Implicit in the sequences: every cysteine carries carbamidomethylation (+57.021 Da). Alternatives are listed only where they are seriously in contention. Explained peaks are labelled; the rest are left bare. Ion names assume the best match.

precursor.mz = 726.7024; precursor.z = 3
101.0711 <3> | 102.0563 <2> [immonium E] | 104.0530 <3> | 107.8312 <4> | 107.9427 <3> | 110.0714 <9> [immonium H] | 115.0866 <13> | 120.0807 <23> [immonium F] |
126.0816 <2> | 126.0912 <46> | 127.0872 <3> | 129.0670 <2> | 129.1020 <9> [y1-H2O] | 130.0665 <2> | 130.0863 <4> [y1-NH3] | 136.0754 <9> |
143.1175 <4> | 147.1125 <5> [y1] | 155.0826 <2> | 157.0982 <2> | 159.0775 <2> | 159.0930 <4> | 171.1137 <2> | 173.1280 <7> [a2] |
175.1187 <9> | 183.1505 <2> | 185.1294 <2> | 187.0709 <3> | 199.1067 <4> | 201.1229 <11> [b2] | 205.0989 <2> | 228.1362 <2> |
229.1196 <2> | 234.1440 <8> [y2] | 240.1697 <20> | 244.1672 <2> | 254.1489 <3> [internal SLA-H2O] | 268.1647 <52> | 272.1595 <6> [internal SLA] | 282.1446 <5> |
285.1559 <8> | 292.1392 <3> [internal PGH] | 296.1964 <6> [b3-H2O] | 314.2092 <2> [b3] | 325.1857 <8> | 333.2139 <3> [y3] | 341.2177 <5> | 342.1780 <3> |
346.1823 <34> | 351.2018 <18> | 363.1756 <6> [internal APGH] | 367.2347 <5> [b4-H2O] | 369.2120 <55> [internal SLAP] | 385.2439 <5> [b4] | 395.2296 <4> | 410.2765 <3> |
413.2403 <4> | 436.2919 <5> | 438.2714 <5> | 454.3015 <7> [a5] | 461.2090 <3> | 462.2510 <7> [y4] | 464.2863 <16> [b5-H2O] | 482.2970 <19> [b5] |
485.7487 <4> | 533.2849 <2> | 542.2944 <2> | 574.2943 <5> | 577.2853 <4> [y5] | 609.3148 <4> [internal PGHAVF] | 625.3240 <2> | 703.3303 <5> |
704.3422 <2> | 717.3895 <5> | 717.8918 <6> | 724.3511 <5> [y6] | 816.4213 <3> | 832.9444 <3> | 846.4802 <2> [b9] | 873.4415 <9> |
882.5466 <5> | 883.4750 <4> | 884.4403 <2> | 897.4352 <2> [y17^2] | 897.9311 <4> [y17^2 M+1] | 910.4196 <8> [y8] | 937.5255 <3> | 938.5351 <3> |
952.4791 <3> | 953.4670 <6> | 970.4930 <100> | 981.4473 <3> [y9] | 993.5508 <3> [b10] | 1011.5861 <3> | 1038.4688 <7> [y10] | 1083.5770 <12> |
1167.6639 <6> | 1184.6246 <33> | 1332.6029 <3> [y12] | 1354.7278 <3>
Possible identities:
1. LSLAPGHAVFFGAGEFDEVSK | almost certain, 99%
Monoisotopic mass: 2177.0793 Da; Mass error: +2.8 ppm; Cleavages seen: 15 of 20; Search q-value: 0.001; Protein: Aspartate--tRNA ligase (aspS, Q9F323); Order taken from the database: L1-S2, G6-V9, G14-E15

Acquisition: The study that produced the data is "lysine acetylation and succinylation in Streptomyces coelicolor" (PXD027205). The sample was sourced from Streptomyces coelicolor. Experimental condition: strain: M145; material: mycelium cells; medium: TSB with 50 mM glucose; time: log phase, 2 days. enzyme=trypsin. The spectra come from Q Exactive HF-X, and fragmentation was by HCD.